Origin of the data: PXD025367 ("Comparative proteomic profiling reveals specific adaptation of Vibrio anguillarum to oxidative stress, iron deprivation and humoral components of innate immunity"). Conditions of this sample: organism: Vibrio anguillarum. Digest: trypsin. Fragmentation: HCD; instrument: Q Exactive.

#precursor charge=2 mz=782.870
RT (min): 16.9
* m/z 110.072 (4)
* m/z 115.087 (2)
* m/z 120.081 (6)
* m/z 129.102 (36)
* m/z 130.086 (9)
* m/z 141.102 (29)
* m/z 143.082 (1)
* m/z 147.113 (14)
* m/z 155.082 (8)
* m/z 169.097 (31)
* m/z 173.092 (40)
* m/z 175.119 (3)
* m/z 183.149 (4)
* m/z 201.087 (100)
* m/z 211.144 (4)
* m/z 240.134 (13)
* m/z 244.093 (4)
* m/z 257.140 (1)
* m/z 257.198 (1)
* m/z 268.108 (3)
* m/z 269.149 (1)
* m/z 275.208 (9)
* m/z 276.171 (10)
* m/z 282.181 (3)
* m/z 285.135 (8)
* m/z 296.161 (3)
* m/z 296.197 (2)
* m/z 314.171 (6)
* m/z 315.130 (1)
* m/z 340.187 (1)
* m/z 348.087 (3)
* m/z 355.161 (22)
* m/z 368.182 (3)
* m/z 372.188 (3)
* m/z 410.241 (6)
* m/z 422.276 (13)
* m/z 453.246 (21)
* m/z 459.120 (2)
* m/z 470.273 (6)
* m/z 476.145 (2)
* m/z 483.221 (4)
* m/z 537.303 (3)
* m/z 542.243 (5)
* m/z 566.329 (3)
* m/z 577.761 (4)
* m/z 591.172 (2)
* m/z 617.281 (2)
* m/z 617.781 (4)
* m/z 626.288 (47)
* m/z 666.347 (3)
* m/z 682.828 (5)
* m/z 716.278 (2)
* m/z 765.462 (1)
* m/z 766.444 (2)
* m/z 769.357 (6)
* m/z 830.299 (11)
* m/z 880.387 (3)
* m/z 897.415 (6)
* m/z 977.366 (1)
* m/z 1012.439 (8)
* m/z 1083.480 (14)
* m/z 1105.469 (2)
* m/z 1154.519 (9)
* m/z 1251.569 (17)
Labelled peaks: y1 +K 147.113; y2 +K 275.208; y3 +F 422.276; y4 +D 537.303; y5 +E 666.347; y6 +C 769.357; y7 +Q 897.415; y8 +D 1012.439; y9 +A 1083.480; y9++ 542.243; y10 +A 1154.519; y10++ 577.761; y11 +P 1251.569; y11++ 626.288; y12++ +L 682.828; b2 +AE 201.087; b3 +L 314.171; y1-H2O 129.102; y1-NH3 130.086; y2-H2O 257.198; y7-NH3 880.387; y11-H2O++ 617.281; y11-NH3++ 617.781; b3-H2O 296.161; a2 173.092; internal-AA-CO 115.087; internal-PA-CO 141.102; internal-AA 143.082; internal-PA 169.097; internal-LP-CO 183.149; internal-LP 211.144; internal-PAA 240.134; internal-DQ 244.093; internal-FK 276.171; internal-LPA 282.181; internal-ADQ 315.130; internal-ELP 340.187; internal-CED 348.087; internal-PAAD 355.161; internal-DQCE 476.145; internal-PAADQ 483.221; Imm-F 120.081
Proposed peptide: AELPAADQCEDFKK - 99%
Modified residues: none | Elemental formula: C67H105N17O24S | Calculated monoisotopic mass: 1563.7239 Da | Bonds covered: 12 of 13 | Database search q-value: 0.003 | Precursor neutral mass: 1563.725 Da | Stretches of unproven order: A1-E2